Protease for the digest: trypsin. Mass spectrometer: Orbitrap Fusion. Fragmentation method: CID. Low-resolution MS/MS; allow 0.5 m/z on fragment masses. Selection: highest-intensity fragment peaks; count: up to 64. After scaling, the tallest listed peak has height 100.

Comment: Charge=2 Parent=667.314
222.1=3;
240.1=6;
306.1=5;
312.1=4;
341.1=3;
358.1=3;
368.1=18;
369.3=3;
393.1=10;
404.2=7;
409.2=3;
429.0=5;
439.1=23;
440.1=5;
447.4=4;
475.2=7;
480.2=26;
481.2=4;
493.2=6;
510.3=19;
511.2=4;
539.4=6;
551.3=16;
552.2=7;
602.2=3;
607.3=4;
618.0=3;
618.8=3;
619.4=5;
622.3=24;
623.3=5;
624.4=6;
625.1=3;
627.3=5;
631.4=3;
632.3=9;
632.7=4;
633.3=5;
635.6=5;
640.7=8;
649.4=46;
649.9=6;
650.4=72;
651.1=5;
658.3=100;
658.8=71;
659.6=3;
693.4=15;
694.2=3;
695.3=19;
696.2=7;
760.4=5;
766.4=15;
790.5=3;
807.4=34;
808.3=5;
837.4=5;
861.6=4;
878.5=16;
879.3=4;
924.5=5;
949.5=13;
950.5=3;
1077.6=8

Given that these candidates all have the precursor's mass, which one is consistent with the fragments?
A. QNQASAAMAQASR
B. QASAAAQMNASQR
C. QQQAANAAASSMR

Choice C, QQQAANAAASSMR. Matches (b and y ions) = 1 for A, 2 for B and 15 for C.

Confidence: near certain
Ion assignments:
240.1 → b(2)-17
306.1 → y(2)
368.1 → b(3)-17
369.3 → b(3)-17+i
393.1 → y(3)
439.1 → b(4)-17
440.1 → b(4)-17+i
480.2 → y(4)
481.2 → y(4)+i
510.3 → b(5)-17
511.2 → b(5)-17+i
539.4 → y(11)(2+)
551.3 → y(5)
552.2 → y(5)+i
622.3 → y(6)
624.4 → b(6)-17
658.3 → parent-18(2+)
693.4 → y(7)
695.3 → b(7)-17
696.2 → b(7)-17+i
766.4 → b(8)-17
807.4 → y(8)
808.3 → y(8)+i
837.4 → b(9)-17
878.5 → y(9)
879.3 → y(9)+i
924.5 → b(10)-17
949.5 → y(10)
950.5 → y(10)+i
1077.6 → y(11)